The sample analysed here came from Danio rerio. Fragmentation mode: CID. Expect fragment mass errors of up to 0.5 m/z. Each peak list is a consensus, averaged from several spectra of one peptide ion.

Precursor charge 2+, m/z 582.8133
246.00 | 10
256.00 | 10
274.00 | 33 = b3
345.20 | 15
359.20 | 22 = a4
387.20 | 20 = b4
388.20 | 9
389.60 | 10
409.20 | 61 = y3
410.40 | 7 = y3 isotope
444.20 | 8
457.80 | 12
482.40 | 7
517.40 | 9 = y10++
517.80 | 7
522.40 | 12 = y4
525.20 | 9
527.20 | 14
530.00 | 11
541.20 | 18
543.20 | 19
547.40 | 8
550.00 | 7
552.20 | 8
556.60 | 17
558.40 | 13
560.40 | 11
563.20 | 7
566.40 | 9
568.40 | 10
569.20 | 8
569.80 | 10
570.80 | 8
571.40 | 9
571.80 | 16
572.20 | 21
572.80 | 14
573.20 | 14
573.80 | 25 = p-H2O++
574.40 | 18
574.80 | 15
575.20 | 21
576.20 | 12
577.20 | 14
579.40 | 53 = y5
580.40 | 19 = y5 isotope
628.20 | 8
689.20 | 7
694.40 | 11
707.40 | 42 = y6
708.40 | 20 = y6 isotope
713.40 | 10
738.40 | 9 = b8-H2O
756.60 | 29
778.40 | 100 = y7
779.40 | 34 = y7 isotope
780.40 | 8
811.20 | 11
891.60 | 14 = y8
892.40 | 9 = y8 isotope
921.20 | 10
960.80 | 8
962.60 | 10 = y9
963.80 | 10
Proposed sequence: MAAIAQGIYAR
Conf.: secure
PTMs: none; Formula: C51H85N15O14S; Bond coverage: 8 of 10; Order taken from the database: Y9-R11